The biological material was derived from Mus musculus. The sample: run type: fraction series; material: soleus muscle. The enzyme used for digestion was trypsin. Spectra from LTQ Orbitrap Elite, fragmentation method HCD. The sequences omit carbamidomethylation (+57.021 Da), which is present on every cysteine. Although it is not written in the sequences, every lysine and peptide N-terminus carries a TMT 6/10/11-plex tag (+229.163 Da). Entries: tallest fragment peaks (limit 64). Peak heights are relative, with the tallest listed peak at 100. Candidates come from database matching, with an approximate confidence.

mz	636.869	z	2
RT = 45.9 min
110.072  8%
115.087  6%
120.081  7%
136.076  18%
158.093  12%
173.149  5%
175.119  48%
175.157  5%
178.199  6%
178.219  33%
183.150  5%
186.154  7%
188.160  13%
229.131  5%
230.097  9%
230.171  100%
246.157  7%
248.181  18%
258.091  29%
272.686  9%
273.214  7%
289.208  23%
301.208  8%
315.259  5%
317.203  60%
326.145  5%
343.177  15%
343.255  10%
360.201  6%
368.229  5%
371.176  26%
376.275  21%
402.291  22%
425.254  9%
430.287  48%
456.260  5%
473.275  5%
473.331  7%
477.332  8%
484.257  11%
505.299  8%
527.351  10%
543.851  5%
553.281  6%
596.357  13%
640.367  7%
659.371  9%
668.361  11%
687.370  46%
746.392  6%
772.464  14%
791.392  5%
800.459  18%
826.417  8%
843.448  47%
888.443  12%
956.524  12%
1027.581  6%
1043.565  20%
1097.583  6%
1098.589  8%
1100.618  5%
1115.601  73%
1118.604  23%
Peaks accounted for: 175.12 y1, 246.16 y2, 360.20 y3, 746.39 y6, 843.45 y7, 956.52 y8, 317.20 b1, 430.29 b2, 687.37 b4, 800.46 b5, 1027.58 b7, 158.09 y1-NH3, 229.13 y2-NH3, 343.18 y3-NH3, 456.26 y4-NH3, 826.42 y7-NH3, 289.21 a1, 402.29 a2, 659.37 a4, 772.46 a5, 371.18 internal-LPC, 484.26 internal-LPCI, 230.17 whole tag
Best hit: SLPCILNAR
Match confidence: secure, 99%
Also possible: none
Molecular formula: C52[13C]4H98N15[15N]O15S
Share of listed intensity explained: 53%
From protein: L-lactate dehydrogenase B chain (Ldhb, P16125)
Residues: 291-299
Specificity: one end was not made by the enzyme
Order not fixed by the main ion series: none